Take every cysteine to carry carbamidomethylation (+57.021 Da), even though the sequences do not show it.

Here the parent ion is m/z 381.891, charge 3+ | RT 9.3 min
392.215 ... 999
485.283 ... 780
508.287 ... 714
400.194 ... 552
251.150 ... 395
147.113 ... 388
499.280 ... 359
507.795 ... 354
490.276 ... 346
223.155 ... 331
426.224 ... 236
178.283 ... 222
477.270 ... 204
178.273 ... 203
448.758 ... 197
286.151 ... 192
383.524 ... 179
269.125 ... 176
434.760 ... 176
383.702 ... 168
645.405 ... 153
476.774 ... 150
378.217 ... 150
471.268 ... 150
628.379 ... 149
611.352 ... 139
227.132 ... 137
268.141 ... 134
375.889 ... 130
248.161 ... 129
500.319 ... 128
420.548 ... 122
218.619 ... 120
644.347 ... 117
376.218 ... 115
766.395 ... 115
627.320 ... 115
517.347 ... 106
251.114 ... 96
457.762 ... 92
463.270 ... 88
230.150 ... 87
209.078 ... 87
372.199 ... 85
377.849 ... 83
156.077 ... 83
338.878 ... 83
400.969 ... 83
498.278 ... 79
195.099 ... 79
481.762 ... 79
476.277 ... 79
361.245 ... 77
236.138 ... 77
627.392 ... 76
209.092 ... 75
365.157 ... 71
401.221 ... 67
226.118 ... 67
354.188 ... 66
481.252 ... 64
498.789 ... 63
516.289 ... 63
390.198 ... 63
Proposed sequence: ERNVQRLTK, 99%
Modified residues: none | Theoretical neutral mass: 1142.6520 Da | Bonds covered: 8 of 8 | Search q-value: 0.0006 | Source protein: Centrosomal protein of 85 kDa-like (CEP85L, Q5SZL2) | Taxon: Homo sapiens | Precursor neutral mass: 1142.651 Da
Peak annotations: 147.113 -> y1+ +K, 248.161 -> y2+ +T, 361.245 -> y3+ +L, 517.347 -> y4+ +R, 645.405 -> y5+ +Q, 338.878 -> y8+++ +RNV, 286.151 -> b2+ +ER, 400.194 -> b3+ +N, 627.320 -> b5+ +VQ, 392.215 -> b6++ +R, 448.758 -> b7++ +L, 499.280 -> b8++ +T, 230.150 -> y2-H2O+, 500.319 -> y4-NH3+, 627.392 -> y5-H2O+, 628.379 -> y5-NH3+, 268.141 -> b2-H2O+, 269.125 -> b2-NH3+, 481.252 -> b4-H2O+, 766.395 -> b6-NH3+, 383.702 -> b6-NH3++, 490.276 -> b8-H2O++, 372.199 -> a3+, 375.889 -> precursor-H2O+++, 376.218 -> precursor-NH3+++, 498.278 -> int(RNVQ)

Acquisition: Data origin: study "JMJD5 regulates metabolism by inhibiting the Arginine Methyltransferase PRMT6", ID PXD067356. Organisms in this study: Homo sapiens and Mus musculus. The sample: genotype: JMJD5 catalytically dead mutant. Proteins were subjected to digestion with trypsin. Acquired on Orbitrap Fusion Lumos with HCD.